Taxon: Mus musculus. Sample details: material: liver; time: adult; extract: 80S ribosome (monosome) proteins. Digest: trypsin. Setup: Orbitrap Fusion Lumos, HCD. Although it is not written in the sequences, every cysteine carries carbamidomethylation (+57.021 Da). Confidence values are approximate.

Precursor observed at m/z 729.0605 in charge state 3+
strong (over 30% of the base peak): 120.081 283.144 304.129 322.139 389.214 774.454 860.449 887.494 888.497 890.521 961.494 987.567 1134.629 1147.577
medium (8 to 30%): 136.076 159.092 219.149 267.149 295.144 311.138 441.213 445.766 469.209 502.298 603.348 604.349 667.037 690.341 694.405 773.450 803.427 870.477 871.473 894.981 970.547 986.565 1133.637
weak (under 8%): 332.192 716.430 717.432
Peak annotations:
694.405	y(5)
890.521	y(7) +PV
445.766	y(7)^2
894.981	y(16)^2
667.037	y(18)^3 +PL
120.081	imm F
Putative IDs:
  ADPLGLEAEKDGVPVFKFPR: tentative, 60%
Neutral mass: 2184.160 Da
Probably mixed in: SSFFVNGLTLGGQK (2+, m/z 727.89): b(3) 322.139, y(3) 332.192, y(4) 389.214, b(4) 469.209, y(5) 502.298, y(6) 603.348, y(7) 716.430, y(8) 773.450, y(9) 887.494, y(10) 986.565, y(11) 1133.637